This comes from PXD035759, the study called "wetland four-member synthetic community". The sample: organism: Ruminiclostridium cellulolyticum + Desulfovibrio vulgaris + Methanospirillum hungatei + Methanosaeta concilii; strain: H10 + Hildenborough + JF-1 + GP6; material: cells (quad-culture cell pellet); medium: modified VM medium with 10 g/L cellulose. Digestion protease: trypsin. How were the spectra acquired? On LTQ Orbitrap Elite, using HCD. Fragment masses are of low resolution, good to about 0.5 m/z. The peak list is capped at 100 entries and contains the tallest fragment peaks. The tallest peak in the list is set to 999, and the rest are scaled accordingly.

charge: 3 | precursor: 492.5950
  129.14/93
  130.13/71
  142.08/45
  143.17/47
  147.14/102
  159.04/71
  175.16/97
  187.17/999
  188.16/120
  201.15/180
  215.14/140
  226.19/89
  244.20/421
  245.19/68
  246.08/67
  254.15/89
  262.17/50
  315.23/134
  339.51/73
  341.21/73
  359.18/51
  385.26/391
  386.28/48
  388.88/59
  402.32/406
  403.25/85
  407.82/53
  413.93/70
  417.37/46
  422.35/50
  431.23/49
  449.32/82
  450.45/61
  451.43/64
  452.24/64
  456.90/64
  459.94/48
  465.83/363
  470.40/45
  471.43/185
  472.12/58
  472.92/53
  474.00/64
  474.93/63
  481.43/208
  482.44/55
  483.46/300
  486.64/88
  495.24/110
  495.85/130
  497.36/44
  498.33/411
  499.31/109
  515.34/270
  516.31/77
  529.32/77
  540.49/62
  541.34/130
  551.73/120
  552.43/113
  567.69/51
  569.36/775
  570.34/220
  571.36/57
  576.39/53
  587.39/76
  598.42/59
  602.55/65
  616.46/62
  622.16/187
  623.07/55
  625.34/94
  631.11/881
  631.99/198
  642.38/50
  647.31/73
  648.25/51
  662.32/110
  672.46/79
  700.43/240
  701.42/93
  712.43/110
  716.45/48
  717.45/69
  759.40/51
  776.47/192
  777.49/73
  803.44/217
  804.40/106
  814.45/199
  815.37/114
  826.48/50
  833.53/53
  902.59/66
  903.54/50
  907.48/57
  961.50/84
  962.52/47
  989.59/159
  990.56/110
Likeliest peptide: RLDIAMNM[Oxidation]ISAPK [near certain, 99%]
Cleavages seen: 10 of 12
From protein: ABC transporter related (Ccel_3262, B8I0Z5)
Taxon: Ruminiclostridium cellulolyticum
Observed mass: 1474.763 Da
Identified fragments:
129.14,a1 or y1-H2O
147.14,y1
226.19,y2-H2O
244.20,y2
315.23,y3
385.26,b3
386.28,b3 isotope
388.88,y7 2+
402.32,y4
403.25,y4 isotope
407.82,b7 2+
486.64,prec-H2O 3+
497.36,y5-H2O
498.33,b4
499.31,b4 isotope
515.34,y5
516.31,y5 isotope
541.34,a5
552.43,b5-NH3
569.36,b5
570.34,b5 isotope
662.32,y6
700.43,b6
701.42,b6 isotope
776.47,y7
777.49,y7 isotope
814.45,b7
815.37,b7 isotope
907.48,y8
961.50,b8
962.52,b8 isotope